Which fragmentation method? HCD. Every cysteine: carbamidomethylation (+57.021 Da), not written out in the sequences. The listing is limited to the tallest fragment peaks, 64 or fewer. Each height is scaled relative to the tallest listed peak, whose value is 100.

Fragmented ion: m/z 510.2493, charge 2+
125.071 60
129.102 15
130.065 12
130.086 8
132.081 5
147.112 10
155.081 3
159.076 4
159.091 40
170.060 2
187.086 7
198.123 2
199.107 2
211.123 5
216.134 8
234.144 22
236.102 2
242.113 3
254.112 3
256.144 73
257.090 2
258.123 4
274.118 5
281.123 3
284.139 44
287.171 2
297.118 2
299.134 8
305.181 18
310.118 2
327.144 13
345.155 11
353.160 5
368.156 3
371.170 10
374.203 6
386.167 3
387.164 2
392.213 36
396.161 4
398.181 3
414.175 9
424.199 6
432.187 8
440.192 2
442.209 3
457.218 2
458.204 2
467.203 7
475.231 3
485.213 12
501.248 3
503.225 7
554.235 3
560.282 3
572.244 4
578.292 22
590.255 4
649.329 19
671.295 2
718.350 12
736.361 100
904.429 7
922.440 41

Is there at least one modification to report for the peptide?
No, none to report.

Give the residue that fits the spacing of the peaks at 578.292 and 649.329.
Gap 71.037: alanine (A), residue mass 71.037.

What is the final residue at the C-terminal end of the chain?
K (lysine).

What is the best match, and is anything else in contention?
- PWSAWSASK: confident

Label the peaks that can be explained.
147.112 y1, 234.144 y2, 305.181 y3, 392.213 y4, 578.292 y5, 649.329 y6, 736.361 y7, 922.440 y8, 284.139 b2, 371.170 b3, 442.209 b4, 129.102 y1-H2O, 130.086 y1-NH3, 216.134 y2-H2O, 287.171 y3-H2O, 374.203 y4-H2O, 560.282 y5-H2O, 718.350 y7-H2O, 904.429 y8-H2O, 353.160 b3-H2O, 424.199 b4-H2O, 256.144 a2, 501.248 precursor-H2O^2, 159.076 int(SA), 258.123 int(AW), 274.118 int(WS), 327.144 int(WSA-H2O), 345.155 int(WSA), 432.187 int(SAWS), 159.091 immonium W

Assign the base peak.
m/z 736.361 is assigned as y7, that is, the last 7 residues (SAWSASK), charge 1+.

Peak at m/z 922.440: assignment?
That peak, m/z 922.440, is y8: the last 8 residues (WSAWSASK), charge 1+.